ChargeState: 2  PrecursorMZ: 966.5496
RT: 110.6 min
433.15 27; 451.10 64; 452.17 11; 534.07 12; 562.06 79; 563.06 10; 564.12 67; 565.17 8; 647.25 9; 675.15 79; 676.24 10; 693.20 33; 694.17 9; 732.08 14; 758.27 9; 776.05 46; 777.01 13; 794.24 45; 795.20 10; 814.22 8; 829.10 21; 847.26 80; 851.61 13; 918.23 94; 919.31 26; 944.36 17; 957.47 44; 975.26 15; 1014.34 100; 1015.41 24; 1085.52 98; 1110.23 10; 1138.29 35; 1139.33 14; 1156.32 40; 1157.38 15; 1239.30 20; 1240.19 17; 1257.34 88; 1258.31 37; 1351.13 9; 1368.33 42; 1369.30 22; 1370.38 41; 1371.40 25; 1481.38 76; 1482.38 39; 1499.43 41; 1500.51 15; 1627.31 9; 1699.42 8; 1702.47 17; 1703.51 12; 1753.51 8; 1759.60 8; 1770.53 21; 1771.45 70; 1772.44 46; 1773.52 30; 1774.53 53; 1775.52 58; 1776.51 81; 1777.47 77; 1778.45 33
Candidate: [+304.2071]-QEITAAGYTELK[+304.2071]
Estimated confidence: 99%
Mods: a TMTpro tag on the N-terminus and a TMTpro tag on K12
Monoisotopic mass: 1931.0861 Da
Mass error: -0.7 ppm
Intensity explained: 73%
Cleavages seen: 11 of 11
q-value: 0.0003
Observed mass: 1931.085 Da
Peak identities:
451.10,y1
564.12,y2
693.20,y3
794.24,y4
1014.34,y6
1085.52,y7
1156.32,y8
1257.34,y9
1370.38,y10
1499.43,y11
433.15,b1
562.06,b2
675.15,b3
776.05,b4
847.26,b5
918.23,b6
975.26,b7
1138.29,b8
1239.30,b9
1368.33,b10
1481.38,b11
758.27,b4-H2O
829.10,b5-H2O
534.07,a2
647.25,a3
957.47,precursor-H2O 2+
452.17,y1 13C
563.06,b2 13C
565.17,y2 13C
676.24,b3 13C
694.17,y3 13C
777.01,b4 13C
795.20,y4 13C
919.31,b6 13C
1015.41,y6 13C
1139.33,b8 13C
1157.38,y8 13C
1240.19,b9 13C
1258.31,y9 13C
1369.30,b10 13C
1371.40,y10 13C
1482.38,b11 13C
1500.51,y11 13C

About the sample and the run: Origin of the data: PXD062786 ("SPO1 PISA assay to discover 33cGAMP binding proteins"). Organism(s): Bacillus phage SPO1. Recorded for this sample: material: phage-infected cell lysate; extract: soluble protein after heat treatment (PISA); multiplexed conditions: buffer control, 3′3′-cGAMP 200 µM, 3′3′-cGG 200 µM; heat gradient 48–58 °C. Enzyme used for proteolysis: trypsin. MS2 spectra: CID, acquired on Orbitrap Eclipse. MS2 resolution: low (0.5 m/z tolerance).